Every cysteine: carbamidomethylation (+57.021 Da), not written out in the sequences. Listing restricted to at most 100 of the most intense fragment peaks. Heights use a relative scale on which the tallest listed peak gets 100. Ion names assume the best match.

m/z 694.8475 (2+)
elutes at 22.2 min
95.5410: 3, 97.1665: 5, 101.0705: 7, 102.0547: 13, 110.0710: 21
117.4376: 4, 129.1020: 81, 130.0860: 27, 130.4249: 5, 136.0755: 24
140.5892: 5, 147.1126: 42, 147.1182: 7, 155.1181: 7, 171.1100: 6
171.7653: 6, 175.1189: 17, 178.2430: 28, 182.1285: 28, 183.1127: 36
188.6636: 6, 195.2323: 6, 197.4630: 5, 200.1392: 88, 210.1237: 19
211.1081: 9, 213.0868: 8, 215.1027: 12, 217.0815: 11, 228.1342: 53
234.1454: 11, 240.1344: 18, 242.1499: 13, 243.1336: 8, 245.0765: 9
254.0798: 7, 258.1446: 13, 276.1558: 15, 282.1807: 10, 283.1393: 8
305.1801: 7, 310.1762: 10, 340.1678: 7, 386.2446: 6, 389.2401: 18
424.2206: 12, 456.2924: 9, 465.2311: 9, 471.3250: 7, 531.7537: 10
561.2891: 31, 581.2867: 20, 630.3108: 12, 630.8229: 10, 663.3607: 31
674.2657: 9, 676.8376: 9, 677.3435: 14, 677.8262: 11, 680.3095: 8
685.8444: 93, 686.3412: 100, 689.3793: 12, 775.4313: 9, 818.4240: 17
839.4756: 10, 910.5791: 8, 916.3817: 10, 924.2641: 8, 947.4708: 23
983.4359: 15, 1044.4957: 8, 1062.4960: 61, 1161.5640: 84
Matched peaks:
  147.1126 y1 +K
  276.1558 y2 +E
  389.2401 y3 +L
  561.2891 y5 +GD
  689.3793 y6 +K
  818.4240 y7 +E
  947.4708 y8 +E
  1062.4960 y9 +D
  531.7537 y9++
  1161.5640 y10 +V
  581.2867 y10++
  630.8229 y11++ +V
  228.1342 b2 +QV
  129.1020 y1-H2O
  130.0860 y1-NH3
  258.1446 y2-H2O
  465.2311 y8-H2O++
  1044.4957 y9-H2O
  210.1237 b2-H2O
  211.1081 b2-NH3
  310.1762 b3-NH3
  424.2206 b4-H2O
  983.4359 b9-NH3
  101.0705 a1
  200.1392 a2
  685.8444 parent-H2O++
  686.3412 parent-NH3++
  215.1027 VD internal
  217.0815 DE-CO internal
  243.1336 LE internal
  245.0765 DE internal
  102.0547 immonium E
Assignment: QVVDEEKGDLEK
Confidence: 0.99
Next best: none
Calculated monoisotopic mass: 1387.6831 Da
Mass error: -1.9 ppm
Cleavages seen: 10 of 11
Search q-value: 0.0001
Organism: Prevotella intermedia
Observed mass: 1387.680 Da
Order taken from the database: G8-D9

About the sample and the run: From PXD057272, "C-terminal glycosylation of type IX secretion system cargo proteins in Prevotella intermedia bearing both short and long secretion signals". Sample source (organism): Prevotella intermedia ATCC 25611 = DSM 20706. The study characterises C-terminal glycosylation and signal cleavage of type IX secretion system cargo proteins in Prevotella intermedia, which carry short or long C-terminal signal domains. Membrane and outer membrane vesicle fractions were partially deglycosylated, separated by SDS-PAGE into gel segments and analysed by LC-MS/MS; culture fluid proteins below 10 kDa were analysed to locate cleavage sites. Recorded for this sample: strain: ATCC 25611; medium: brain-heart infusion and tryptic soy broth with hemin, vitamin K and cysteine; time: 24 h growth. Protein cleavage by trypsin. Instrument of acquisition: Orbitrap Fusion Lumos.